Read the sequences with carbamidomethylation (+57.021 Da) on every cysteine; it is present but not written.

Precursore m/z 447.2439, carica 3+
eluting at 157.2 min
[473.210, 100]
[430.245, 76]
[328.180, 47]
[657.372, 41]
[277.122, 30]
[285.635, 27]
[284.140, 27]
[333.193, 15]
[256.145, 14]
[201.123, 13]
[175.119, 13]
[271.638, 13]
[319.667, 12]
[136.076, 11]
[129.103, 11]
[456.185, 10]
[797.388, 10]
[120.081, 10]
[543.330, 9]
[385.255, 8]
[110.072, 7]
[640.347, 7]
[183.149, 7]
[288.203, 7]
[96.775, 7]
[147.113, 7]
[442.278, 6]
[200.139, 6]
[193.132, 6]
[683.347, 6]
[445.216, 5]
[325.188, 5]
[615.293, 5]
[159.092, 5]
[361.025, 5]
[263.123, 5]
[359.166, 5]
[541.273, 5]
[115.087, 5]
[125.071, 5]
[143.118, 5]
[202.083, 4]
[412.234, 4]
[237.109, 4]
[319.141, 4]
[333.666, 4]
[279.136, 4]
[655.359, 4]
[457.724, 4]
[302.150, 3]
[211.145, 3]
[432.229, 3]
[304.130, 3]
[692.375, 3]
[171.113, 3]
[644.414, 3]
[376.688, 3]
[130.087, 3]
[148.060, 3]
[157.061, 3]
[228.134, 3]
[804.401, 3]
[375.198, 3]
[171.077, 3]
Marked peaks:
m/z 147.11: y1
m/z 333.19: y2
m/z 430.25: y3
m/z 543.33: y4
m/z 657.37: y5
m/z 359.17: b3
m/z 473.21: b4
m/z 237.11: b4^2
m/z 285.64: b5^2
m/z 683.35: b6
m/z 797.39: b7
m/z 129.10: y1-18
m/z 130.09: y1-17
m/z 412.23: y3-18
m/z 640.35: y5-17
m/z 456.19: b4-17
m/z 277.12: b5-17^2
m/z 333.67: b6-17^2
m/z 445.22: a4
m/z 183.15: internal-PL-28
m/z 200.14: internal-LN-28
m/z 211.15: internal-PL
m/z 228.13: internal-LN
m/z 256.15: internal-PW-28
m/z 284.14: internal-PW
m/z 325.19: internal-NPL
m/z 159.09: imm W
Best candidate: SDRNPLNLPWK
Match confidence: 99%
Calculated mass: 1338.7044 Da
Precursor mass error: +4.1 ppm
Share of listed intensity explained: 64%
Cleavages seen: 8 of 10
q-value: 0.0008
Measured neutral mass: 1338.710 Da
Specificity: one end was not made by the enzyme
Residues whose order the peaks leave open: S1-R3

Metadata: The sample: organism: Synechococcus; treatment: cyanophage infection. The enzyme used for digestion was trypsin. Instrument used: Q Exactive. Fragmentation used: HCD.